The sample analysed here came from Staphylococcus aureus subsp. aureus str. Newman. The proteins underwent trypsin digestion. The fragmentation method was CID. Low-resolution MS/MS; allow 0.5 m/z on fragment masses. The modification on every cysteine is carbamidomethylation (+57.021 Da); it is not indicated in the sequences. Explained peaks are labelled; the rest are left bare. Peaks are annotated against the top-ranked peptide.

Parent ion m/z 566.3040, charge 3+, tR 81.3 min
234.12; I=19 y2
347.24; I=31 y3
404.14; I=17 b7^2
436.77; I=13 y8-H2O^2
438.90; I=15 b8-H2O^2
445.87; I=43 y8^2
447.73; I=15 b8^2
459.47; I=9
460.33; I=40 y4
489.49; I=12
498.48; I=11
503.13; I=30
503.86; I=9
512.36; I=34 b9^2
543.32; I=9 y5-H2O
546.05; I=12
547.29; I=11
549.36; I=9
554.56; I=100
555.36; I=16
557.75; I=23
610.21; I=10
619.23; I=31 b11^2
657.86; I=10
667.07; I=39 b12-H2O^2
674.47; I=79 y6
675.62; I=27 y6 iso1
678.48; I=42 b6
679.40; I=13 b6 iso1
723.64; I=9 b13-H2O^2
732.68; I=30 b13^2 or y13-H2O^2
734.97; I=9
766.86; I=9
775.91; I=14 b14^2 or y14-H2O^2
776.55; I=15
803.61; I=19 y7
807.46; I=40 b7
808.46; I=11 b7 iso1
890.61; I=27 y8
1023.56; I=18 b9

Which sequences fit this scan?
KSEGYLESELTIISK
Assignment confidence: very strong
Other contenders: -

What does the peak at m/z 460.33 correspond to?
For m/z 460.33, the assignment is y4: the last 4 residues (IISK), charge 1+.

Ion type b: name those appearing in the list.
b6, b7, b8, b9 and b11.

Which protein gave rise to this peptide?
UPF0355 protein SAV0387 (SAV0387, Q99WJ2), residues 21 to 35.

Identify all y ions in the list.
y2, y3, y4, y6, y7 and y8.